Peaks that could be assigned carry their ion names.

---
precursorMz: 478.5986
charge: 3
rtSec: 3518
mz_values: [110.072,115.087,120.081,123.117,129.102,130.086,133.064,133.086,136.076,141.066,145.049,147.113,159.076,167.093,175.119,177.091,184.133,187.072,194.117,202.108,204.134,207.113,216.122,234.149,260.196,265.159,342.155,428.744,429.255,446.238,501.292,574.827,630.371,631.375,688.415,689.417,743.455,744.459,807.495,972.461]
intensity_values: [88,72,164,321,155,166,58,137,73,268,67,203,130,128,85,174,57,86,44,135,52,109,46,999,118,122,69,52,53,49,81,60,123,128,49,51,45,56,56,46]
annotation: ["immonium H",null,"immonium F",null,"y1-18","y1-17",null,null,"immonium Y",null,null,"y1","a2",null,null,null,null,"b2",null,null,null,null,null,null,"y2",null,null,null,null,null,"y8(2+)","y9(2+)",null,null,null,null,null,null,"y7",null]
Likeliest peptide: ADVFH[Carbamidomethyl]AYLSLLK, 90%
Error: +1.8 ppm
Protein match: Cullin-associated NEDD8-dissociated protein 1 (CAND1, Q86VP6)
Organism: Homo sapiens
Observed mass: 1432.774 Da
Order not shown by the fragments: A1-D2, A6-L10

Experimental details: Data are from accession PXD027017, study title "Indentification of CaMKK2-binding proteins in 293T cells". The origin of the sample is Homo sapiens. The proteins underwent trypsin digestion. These are HCD spectra acquired on Q Exactive.